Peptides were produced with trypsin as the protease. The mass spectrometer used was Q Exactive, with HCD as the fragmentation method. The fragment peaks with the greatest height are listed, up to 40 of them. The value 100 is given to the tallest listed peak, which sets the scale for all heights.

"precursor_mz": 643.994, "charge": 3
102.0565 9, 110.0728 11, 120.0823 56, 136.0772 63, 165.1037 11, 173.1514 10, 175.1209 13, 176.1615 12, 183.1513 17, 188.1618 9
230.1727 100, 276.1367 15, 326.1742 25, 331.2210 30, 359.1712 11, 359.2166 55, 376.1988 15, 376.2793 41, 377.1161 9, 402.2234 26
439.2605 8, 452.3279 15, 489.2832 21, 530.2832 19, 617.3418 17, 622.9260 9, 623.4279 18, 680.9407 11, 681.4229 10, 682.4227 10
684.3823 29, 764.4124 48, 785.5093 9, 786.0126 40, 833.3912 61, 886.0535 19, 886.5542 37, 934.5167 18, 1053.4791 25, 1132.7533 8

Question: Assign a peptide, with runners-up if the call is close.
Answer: [TMT6plex]-GDQSTDYGIFQINSR - confident, 99%

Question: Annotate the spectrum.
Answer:
120.0823 → Imm-F
136.0772 → Imm-Y
175.1209 → y1
230.1727 → cleaved tag
276.1367 → int FQ
359.1712 → y3-NH3
376.1988 → y3
402.2234 → b2
489.2832 → y4
530.2832 → b3
617.3418 → y5
764.4124 → y6
833.3912 → b6
934.5167 → y8
1053.4791 → b8